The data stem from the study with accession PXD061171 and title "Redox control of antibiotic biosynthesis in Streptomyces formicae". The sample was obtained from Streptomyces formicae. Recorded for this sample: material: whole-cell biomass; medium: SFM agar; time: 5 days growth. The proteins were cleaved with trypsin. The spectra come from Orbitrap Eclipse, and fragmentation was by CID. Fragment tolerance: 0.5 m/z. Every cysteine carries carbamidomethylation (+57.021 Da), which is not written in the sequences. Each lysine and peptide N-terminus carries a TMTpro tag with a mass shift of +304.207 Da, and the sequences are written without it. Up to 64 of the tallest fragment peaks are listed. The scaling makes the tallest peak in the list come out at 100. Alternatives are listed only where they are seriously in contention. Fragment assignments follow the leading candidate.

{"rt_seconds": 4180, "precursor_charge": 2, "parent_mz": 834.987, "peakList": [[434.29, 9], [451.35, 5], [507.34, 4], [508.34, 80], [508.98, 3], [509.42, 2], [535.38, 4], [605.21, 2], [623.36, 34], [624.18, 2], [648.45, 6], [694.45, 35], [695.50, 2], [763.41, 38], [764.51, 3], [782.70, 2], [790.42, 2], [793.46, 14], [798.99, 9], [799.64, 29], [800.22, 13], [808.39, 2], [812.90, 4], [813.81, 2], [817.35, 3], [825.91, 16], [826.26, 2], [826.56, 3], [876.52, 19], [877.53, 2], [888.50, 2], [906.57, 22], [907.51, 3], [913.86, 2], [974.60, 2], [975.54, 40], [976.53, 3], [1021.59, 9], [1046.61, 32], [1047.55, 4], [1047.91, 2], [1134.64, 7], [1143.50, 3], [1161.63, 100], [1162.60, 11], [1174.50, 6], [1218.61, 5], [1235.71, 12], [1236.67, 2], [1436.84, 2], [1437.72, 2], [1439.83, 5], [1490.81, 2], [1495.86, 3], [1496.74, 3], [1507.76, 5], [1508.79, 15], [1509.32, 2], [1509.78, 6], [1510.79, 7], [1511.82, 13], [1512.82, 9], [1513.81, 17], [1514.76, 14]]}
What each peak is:
1161.63 → b8
508.34 → y2
975.54 → b6
763.41 → b4
694.45 → y4
623.36 → y3
1046.61 → b7
906.57 → y6
876.52 → b5
825.91 → p-H2O^2
793.46 → y5
1235.71 → y9
1162.60 → b8 M+1
1021.59 → y7
434.29 → b1
1134.64 → y8
648.45 → b3
1218.61 → b9
451.35 → y1
535.38 → b2
507.34 → a2
1047.55 → b7 M+1
976.53 → b6 M+1
907.51 → y6 M+1
764.51 → b4 M+1
1143.50 → b8-H2O
1236.67 → y9 M+1
695.50 → y4 M+1
624.18 → y3 M+1
888.50 → y6-H2O
877.53 → b5 M+1
Interpretation: ETLDLVADGK
Est. probability: 0.99
Alternatives: none close
Modifications: only the fixed ones
Formula: C61[13C]14H127N13[15N]4O24
Monoisotopic mass: 1667.9591 Da
Backbone bonds with an ion: 9 of 9
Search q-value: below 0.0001
Source protein: Myo-inositol 2-dehydrogenase (KY5_0161c, A0A291Q0G0)
Order not fixed by the main ion series: none